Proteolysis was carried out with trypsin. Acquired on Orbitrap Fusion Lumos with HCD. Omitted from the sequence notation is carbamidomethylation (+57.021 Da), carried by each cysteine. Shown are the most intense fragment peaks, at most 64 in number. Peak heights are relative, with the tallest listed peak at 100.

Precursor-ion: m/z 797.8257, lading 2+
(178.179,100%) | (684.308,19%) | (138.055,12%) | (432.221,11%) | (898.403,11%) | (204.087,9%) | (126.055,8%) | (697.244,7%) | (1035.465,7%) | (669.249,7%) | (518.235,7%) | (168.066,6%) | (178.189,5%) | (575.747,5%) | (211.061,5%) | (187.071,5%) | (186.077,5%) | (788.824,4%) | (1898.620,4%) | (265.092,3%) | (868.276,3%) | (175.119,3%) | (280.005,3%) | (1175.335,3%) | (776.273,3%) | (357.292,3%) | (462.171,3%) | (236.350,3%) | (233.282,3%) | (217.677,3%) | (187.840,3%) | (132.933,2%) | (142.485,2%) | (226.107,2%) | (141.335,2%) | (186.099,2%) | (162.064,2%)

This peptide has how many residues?
A total of 13 residues.

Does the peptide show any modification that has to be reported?
No, none.

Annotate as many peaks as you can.
175.12  y1
432.22  y3
684.31  y5
898.40  y7
1035.47  y8
518.24  y8++
575.75  y9++
187.07  b2
697.24  b6
669.25  a6
788.82  parent-H2O++

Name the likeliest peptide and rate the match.
GEEEDHVDHDQER, confident

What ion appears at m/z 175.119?
The peak at m/z 175.119 belongs to y1, i.e. the last residue (R), charge 1+.

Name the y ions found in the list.
y1, y3, y5, y7, y8 and y9.